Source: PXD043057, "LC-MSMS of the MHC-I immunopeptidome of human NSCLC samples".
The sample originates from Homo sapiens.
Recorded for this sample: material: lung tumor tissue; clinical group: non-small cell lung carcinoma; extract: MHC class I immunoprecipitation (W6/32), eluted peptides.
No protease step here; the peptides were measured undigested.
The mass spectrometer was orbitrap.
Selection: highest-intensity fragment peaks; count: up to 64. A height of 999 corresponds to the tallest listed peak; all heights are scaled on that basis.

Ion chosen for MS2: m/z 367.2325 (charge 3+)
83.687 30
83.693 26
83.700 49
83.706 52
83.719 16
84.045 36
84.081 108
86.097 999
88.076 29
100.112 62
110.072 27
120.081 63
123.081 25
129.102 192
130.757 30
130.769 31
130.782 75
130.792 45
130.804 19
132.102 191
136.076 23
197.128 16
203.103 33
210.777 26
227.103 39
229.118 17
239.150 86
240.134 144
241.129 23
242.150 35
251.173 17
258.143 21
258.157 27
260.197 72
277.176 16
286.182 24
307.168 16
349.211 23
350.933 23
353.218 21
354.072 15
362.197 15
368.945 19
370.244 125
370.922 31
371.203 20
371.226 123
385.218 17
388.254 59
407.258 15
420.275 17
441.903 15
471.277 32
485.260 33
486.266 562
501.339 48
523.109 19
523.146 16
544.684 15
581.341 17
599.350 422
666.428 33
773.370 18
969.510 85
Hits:
- TRIDLIQKL [confident]
Chemical formula: C49H90N14O14
Monoisotopic mass: 1098.6761 Da
Precursor error: -0.4 ppm
Intensity explained: 63%
Cleavages seen: 6 of 8
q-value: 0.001
Protein's organism: Homo sapiens
Precursor neutral mass: 1098.676 Da
Residues the ladder does not order: T1-R2, I3-D4
Fragment assignments:
ion	m/z
y1	132.10
y2	260.20
y3	388.25
y4	501.34
y4^2	251.17
b2	258.16
b4	486.27
b5	599.35
y3-18	370.24
y3-17	371.23
b2-17	241.13
b5-18	581.34
int. ID	229.12
int. IQ	242.15
int. RID	385.22
imm. Q-17	84.05
imm. K-17	84.08
imm. L/I	86.10